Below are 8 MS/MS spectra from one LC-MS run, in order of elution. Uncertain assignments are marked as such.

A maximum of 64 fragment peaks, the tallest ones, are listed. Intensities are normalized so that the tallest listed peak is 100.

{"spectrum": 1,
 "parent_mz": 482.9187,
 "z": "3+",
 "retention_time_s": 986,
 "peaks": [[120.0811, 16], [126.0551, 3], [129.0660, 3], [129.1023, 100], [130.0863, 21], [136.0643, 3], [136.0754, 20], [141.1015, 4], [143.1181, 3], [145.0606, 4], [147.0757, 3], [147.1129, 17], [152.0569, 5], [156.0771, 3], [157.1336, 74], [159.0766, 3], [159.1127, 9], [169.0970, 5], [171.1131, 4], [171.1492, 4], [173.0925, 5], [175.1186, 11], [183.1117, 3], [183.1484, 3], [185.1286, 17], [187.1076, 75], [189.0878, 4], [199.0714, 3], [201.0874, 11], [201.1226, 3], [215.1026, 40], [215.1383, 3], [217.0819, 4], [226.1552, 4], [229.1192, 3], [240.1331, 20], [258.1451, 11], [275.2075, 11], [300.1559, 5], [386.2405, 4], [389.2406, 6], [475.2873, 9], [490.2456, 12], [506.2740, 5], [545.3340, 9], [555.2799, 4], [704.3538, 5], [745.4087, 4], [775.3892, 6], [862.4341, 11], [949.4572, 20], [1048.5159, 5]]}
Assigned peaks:
- 129.10: y1-H2O+
- 130.09: y1-NH3+
- 147.11: y1+
- 157.13: a2+
- 185.13: b2+
- 275.21: y2+
- 300.16: b3+
- 386.24: y3-H2O+
- 475.29: y4+
- 704.35: y6+
- 775.39: y7+
- 862.43: y8+
- 949.46: y9+
- 1048.52: y10+
Possible sequences:
1. AIDVVSSANDAEKK 99%
Modifications: none
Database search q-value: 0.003
Stretches of unproven order: A1-I2, N9-D10, A11-E12

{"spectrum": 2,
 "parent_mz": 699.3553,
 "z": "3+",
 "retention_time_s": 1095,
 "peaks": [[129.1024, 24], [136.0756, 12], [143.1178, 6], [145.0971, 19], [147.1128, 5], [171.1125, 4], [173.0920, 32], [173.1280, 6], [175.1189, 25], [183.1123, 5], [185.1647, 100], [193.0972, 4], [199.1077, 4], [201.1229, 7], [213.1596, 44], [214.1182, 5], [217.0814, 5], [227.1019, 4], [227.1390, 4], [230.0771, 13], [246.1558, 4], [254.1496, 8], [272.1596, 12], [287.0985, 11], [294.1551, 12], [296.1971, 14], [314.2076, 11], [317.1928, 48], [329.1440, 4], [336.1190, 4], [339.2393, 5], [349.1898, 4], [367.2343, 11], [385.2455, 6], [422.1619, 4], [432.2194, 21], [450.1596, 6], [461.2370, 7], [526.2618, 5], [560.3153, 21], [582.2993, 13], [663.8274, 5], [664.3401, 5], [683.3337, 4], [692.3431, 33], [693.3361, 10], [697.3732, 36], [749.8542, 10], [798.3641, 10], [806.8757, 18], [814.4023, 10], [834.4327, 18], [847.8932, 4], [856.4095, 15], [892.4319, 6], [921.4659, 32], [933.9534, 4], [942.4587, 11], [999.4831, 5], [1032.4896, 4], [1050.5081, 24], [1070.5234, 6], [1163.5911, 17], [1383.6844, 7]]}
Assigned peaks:
- 136.08: imm(Y)
- 143.12: int. AV-CO
- 145.10: int. TA-CO
- 171.11: int. AV
- 173.09: int. TA
- 173.13: int. VT-CO
- 175.12: y1+
- 183.11: int. VT-H2O
- 185.16: a2+
- 201.12: int. VT
- 213.16: b2+
- 214.12: int. VN
- 217.08: int. ES
- 230.08: int. ND
- 246.16: y2+
- 254.15: int. VTA-H2O
- 272.16: int. VTA
- 287.10: int. NDG
- 296.20: b3-H2O+
- 314.21: b3+
- 317.19: y3+
- 329.14: int. VND
- 336.12: int. DGY
- 349.19: y6++
- 367.23: b4-H2O+
- 385.25: b4+
- 432.22: y4+
- 450.16: int. NDGY
- 461.24: y8++
- 560.32: y5+
- 582.30: y10++
- 663.83: y11++
- 683.33: y12-H2O++
- 692.34: y12++
- 697.37: y6+
- 749.85: y13++
- 798.36: y14-NH3++
- 806.88: y14++
- 834.43: y7+
- 847.89: y15-NH3++
- 856.41: y15++
- 921.47: y8+
- 942.46: y17++
- 1032.49: y9-H2O+
- 1050.51: y9+
- 1163.59: y10+
- 1383.68: y12+
Possible sequences:
1. LVTAVNDGYLESHHKDAAR 99%
Modifications: none
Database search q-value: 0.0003
Stretches of unproven order: L1-V2

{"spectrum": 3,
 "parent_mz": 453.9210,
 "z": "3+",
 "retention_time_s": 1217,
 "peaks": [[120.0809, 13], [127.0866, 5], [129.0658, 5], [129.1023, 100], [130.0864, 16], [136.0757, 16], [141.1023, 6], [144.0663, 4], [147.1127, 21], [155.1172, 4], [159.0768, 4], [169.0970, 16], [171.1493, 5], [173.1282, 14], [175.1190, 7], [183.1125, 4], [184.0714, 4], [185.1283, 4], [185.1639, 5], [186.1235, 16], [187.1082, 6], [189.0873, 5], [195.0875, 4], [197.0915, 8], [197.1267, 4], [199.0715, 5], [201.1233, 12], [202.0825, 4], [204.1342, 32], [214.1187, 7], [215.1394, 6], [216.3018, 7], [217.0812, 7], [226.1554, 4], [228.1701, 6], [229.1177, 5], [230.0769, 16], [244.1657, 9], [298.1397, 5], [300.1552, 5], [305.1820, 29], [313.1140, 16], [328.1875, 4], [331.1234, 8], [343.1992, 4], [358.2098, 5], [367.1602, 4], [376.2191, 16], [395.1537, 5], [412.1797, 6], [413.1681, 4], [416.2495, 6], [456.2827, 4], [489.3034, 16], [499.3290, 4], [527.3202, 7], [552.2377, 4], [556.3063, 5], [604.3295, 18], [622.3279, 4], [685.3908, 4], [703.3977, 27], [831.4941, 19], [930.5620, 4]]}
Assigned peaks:
- 129.10: y1-H2O+
- 130.09: y1-NH3+
- 147.11: y1+
- 159.08: int. TG
- 173.13: int. TV-CO
- 183.11: int. TV-H2O
- 185.13: int. LA
- 186.12: a2+
- 187.11: y2-NH3+
- 189.09: int. DT-CO
- 197.09: b2-NH3+
- 199.07: int. DT-H2O
- 201.12: int. TV
- 202.08: int. ND-CO
- 204.13: y2+
- 214.12: b2+
- 217.08: int. DT
- 228.17: int. VK
- 229.12: int. DL
- 230.08: int. ND
- 300.16: int. DLA
- 305.18: y3+
- 313.11: int. NDT-H2O
- 328.19: int. VDL
- 331.12: int. NDT
- 343.20: y7-H2O++
- 358.21: y4-H2O+
- 376.22: y4+
- 412.18: b4-H2O+
- 413.17: b4-NH3+
- 416.25: y8++
- 456.28: int. KVDL
- 489.30: y5+
- 604.33: y6+
- 622.33: y12-NH3++
- 685.39: y7-H2O+
- 703.40: y7+
- 831.49: y8+
- 930.56: y9+
Possible sequences:
1. VNDTVKVDLATGK 60%
2. VNDTVKVDIATGK 35%

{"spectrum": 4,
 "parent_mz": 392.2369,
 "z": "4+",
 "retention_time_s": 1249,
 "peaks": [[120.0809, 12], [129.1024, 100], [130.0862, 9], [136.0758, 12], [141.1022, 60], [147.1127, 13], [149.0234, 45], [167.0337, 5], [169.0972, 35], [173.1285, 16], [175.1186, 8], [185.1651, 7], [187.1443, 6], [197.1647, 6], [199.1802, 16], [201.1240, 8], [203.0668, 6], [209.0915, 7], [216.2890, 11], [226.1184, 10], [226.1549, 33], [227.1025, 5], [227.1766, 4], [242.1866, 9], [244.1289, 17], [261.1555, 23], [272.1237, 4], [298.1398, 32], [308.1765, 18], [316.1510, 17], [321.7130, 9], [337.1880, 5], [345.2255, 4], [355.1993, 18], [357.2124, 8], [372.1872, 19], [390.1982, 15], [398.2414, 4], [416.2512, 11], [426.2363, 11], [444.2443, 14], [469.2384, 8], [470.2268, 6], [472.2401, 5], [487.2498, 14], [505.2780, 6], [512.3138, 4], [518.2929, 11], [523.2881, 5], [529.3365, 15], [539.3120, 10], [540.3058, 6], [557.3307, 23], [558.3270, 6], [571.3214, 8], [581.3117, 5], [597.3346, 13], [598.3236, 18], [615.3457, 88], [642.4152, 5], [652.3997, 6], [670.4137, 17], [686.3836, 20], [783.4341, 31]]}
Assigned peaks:
- 129.10: y1-H2O+
- 130.09: y1-NH3+
- 147.11: y1+
- 199.18: a2+
- 227.18: b2+
- 244.13: y2-NH3+
- 261.16: y2+
- 298.14: int. DSL-H2O
- 308.18: y5++
- 316.15: int. DSL
- 337.19: int. PKE-H2O
- 355.20: int. PKE
- 357.21: int. LKD
- 372.19: y3-H2O+
- 390.20: y3+
- 426.24: int. APKE
- 444.24: int. LKDS
- 469.24: int. PKEN
- 518.29: y4+
- 523.29: int. PAPKE
- 529.34: a5+
- 540.31: b5-NH3+
- 557.33: b5+
- 597.33: y5-H2O+
- 598.32: y5-NH3+
- 615.35: y5+
- 642.42: a6+
- 652.40: b6-H2O+
- 670.41: b6+
- 686.38: y6+
- 783.43: y7+
Possible sequences:
1. ILKDSLLPAPKENK 99%
Modifications: none
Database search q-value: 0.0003
Stretches of unproven order: K3-S5

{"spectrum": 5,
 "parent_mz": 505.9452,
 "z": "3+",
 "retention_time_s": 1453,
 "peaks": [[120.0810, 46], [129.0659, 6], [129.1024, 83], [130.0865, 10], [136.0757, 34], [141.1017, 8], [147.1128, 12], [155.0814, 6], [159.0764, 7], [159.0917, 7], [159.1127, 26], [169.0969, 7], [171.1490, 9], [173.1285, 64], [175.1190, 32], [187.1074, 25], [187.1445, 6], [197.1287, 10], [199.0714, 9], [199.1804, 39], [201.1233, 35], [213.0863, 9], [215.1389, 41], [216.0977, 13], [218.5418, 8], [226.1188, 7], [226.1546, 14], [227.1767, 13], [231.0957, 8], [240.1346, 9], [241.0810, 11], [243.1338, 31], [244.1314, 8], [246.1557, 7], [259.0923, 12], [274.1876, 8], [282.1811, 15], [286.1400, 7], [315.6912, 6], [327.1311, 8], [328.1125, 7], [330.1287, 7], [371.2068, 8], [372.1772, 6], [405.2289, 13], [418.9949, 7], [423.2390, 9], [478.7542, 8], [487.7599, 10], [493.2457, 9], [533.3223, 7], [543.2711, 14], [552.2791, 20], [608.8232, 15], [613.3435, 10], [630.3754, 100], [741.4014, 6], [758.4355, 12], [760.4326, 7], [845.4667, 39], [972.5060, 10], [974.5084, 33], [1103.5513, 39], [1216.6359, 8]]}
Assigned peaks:
- 159.11: a2+
- 169.10: b2-H2O+
- 173.13: int. SI-CO
- 175.12: y1+
- 187.11: b2+
- 199.18: int. II-CO
- 201.12: int. SI
- 215.14: int. IE-CO
- 216.10: int. SQ
- 226.12: int. QP
- 226.15: int. PK
- 227.18: int. II
- 231.10: int. EE-CO
- 241.08: int. EE-H2O
- 243.13: int. IE
- 259.09: int. EE
- 274.19: y2+
- 282.18: b3-H2O+
- 315.69: y5++
- 371.21: y6-NH3++
- 372.18: int. IEE
- 405.23: y3+
- 423.24: y7++
- 478.75: y8-H2O++
- 487.76: y8++
- 533.32: y4+
- 543.27: y9-H2O++
- 552.28: y9++
- 608.82: y10++
- 613.34: y5-NH3+
- 630.38: y5+
- 741.40: y6-NH3+
- 758.44: y6+
- 845.47: y7+
- 974.51: y8+
- 1103.55: y9+
- 1216.64: y10+
Possible sequences:
1. VSIIEESQPKMVR 99%
Modifications: none
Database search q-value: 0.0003
Stretches of unproven order: V1-S2

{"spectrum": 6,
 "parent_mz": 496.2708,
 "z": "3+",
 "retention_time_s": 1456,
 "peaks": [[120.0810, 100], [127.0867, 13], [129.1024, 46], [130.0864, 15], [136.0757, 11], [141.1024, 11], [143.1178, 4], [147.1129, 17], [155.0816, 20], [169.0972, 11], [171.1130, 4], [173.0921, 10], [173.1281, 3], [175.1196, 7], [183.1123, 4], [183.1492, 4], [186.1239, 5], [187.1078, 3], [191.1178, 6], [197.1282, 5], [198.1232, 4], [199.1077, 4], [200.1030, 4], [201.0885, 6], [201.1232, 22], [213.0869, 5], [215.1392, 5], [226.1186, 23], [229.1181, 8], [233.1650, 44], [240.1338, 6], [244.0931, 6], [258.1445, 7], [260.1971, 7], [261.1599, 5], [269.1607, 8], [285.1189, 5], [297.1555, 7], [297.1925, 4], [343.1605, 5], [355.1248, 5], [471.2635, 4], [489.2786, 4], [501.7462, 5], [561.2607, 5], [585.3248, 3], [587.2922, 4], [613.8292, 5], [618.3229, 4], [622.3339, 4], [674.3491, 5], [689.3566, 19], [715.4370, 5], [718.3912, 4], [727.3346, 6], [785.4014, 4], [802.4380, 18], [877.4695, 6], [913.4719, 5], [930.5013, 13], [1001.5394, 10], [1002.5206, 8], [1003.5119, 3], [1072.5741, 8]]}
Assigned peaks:
- 120.08: imm(F)
- 127.09: int. GP-CO
- 129.10: y1-H2O+
- 130.09: y1-NH3+
- 141.10: int. PA-CO
- 143.12: int. IG-CO
- 147.11: y1+
- 155.08: int. GP
- 169.10: int. PA
- 171.11: int. IG
- 173.09: int. AE-CO
- 200.10: int. AQ
- 201.09: int. AE
- 226.12: int. GPA
- 233.17: a2+
- 240.13: int. PAA
- 258.14: y2-H2O+
- 261.16: b2+
- 297.16: int. GPAA
- 471.26: y4-H2O+
- 489.28: y4+
- 613.83: y12++
- 618.32: y5+
- 689.36: y6+
- 802.44: y7+
- 913.47: y8-NH3+
- 930.50: y8+
- 1001.54: y9+
- 1072.57: y10+
Possible sequences:
1. FIGPAAQLAERGEK 99%
Modifications: none
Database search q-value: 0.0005
Stretches of unproven order: F1-I2, G3-P4, R11-E13

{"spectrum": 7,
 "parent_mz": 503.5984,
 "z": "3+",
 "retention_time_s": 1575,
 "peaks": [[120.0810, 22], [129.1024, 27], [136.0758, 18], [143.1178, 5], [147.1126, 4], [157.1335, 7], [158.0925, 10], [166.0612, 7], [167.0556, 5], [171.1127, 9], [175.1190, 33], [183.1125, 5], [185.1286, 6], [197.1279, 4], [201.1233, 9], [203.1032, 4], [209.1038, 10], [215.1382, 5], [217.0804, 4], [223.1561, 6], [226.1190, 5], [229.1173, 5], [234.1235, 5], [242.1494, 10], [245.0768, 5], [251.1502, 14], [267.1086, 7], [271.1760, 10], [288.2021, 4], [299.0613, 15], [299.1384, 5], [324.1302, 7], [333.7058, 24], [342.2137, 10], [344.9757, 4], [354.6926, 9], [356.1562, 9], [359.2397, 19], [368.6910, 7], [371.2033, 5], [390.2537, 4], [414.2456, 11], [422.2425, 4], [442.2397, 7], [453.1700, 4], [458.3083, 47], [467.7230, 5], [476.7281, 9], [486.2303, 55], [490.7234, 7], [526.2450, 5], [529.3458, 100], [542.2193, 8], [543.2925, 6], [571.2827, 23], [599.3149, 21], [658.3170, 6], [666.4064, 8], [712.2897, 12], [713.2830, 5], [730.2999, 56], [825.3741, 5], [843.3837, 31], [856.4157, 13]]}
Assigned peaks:
- 143.12: int. AV-CO
- 157.13: int. AL-CO
- 158.09: y1-NH3+
- 171.11: int. AV
- 175.12: y1+
- 185.13: int. AL
- 201.12: int. DL-CO
- 209.10: int. HA
- 217.08: a2+
- 223.16: int. LH-CO
- 229.12: int. DL
- 242.15: int. AVA
- 245.08: b2+
- 251.15: int. LH
- 271.18: y2-NH3+
- 288.20: y2+
- 299.14: b5-H2O++
- 333.71: y6++
- 342.21: y3-NH3+
- 359.24: y3+
- 371.20: int. DVR
- 422.24: y11+++
- 458.31: y4+
- 486.23: int. DVRD
- 490.72: b8++
- 526.25: b9++
- 529.35: y5+
- 666.41: y6+
- 712.29: b6-H2O+
- 730.30: b6+
- 825.37: b7-H2O+
- 843.38: b7+
Possible sequences:
1. EDVRDDLHAVALR 99%
Modifications: none
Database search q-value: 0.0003
Stretches of unproven order: E1-D2, V3-D6

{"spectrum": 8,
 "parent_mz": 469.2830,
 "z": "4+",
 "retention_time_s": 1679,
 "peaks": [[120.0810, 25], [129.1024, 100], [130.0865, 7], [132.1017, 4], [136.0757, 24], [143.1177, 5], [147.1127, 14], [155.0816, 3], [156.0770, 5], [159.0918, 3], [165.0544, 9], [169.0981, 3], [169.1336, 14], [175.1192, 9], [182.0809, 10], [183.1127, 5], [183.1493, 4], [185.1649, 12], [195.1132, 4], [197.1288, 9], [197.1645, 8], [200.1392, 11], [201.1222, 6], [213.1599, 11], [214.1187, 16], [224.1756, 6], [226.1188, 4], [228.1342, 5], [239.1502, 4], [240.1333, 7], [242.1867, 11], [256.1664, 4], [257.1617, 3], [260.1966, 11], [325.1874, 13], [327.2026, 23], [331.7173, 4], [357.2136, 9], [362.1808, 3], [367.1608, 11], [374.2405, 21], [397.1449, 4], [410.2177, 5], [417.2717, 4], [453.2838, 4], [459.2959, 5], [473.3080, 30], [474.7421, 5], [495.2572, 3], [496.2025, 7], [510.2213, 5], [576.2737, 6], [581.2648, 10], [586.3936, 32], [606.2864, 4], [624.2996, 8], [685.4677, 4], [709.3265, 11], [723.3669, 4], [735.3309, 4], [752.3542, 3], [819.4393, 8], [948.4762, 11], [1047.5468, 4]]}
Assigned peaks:
- 129.10: y1-H2O+
- 130.09: y1-NH3+
- 147.11: y1+
- 224.18: b2-H2O+
- 242.19: b2+
- 260.20: y2+
- 325.19: int. PVQ
- 327.20: int. LVN
- 357.21: y3-NH3+
- 367.16: int. PGPD
- 374.24: y3+
- 453.28: int. PVQK
- 473.31: y4+
- 496.20: int. PGPDE
- 586.39: y5+
- 685.47: y6+
Possible sequences:
1. KIPVQKPGPDEVLVNIK 90%
Modifications: none
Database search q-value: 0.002
Stretches of unproven order: K1-I2, P3-E11

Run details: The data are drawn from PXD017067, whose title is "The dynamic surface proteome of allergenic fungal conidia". Proteins were digested with trypsin. Acquisition was done on Q Exactive.